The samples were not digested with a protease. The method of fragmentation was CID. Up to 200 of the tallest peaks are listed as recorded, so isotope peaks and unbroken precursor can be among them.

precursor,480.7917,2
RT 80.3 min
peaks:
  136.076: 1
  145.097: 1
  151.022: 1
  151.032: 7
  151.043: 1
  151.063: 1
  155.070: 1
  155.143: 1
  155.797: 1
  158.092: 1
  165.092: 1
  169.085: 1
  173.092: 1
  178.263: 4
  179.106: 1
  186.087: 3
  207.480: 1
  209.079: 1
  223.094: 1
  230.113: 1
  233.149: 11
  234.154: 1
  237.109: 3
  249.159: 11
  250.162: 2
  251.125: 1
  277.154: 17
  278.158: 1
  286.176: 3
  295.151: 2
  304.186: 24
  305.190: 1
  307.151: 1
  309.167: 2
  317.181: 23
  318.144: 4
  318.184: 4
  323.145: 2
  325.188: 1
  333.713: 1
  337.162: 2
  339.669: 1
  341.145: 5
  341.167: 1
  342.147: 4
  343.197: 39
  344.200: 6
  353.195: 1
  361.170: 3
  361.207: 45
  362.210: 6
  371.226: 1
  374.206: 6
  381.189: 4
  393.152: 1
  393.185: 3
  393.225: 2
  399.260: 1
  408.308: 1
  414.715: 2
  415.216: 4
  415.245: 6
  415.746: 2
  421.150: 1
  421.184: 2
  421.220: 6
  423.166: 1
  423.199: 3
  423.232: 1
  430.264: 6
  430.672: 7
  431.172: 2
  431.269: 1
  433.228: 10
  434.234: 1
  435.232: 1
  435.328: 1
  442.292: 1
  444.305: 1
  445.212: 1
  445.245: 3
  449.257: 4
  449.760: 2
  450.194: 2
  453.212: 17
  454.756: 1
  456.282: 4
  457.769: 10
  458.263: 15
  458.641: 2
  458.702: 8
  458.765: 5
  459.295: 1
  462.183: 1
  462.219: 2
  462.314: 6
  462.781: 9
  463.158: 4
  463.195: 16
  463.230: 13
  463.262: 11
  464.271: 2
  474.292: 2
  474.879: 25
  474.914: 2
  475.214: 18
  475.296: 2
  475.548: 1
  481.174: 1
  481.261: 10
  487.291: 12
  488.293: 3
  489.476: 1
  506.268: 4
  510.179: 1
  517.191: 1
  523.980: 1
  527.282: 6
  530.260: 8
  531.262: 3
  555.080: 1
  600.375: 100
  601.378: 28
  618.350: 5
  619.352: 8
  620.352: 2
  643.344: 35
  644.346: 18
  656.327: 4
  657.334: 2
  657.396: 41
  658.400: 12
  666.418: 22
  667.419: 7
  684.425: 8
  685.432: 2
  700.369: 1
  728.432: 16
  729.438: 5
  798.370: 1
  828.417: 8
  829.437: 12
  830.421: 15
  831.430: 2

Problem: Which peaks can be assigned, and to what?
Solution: 233.15 = y2+ +TL; 304.19 = y3+ +A; 361.21 = y4+ +G; 474.29 = y5+ +L; 684.43 = y7+ +PL; 277.15 = b2+ +IY; 374.21 = b3+ +P; 487.29 = b4+ +L; 600.38 = b5+ +L; 657.40 = b6+ +G; 728.43 = b7+ +A; 286.18 = y3-H2O+; 343.20 = y4-H2O+; 456.28 = y5-H2O+; 666.42 = y7-H2O+; 249.16 = a2+; 459.30 = a4+; 145.10 = int. AT-CO; 173.09 = int. AT; 230.11 = int. GAT; 136.08 = imm. Y; 234.15 = y2+ 13C; 250.16 = a2+ 13C; 278.16 = b2+ 13C; 305.19 = y3+ 13C; 344.20 = y4-H2O+ 13C; 362.21 = y4+ 13C; 488.29 = b4+ 13C; 601.38 = b5+ 13C; 658.40 = b6+ 13C; 667.42 = y7-H2O+ 13C; 685.43 = y7+ 13C; 729.44 = b7+ 13C

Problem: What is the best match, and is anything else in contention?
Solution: IYPLLGATL
Confidence: very strong
Runners-up: none found

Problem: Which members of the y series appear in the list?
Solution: y2, y3, y4, y5 and y7.

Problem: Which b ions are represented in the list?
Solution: b2, b3, b4, b5, b6 and b7.

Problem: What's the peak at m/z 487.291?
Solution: Ion: b4+. m/z: 487.291. Corresponds to the first 4 residues (IYPL), charge 1+.

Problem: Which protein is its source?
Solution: RNA N(6)-adenosine-methyltransferase METTL16 (METTL16, Q86W50), residues 116 to 124.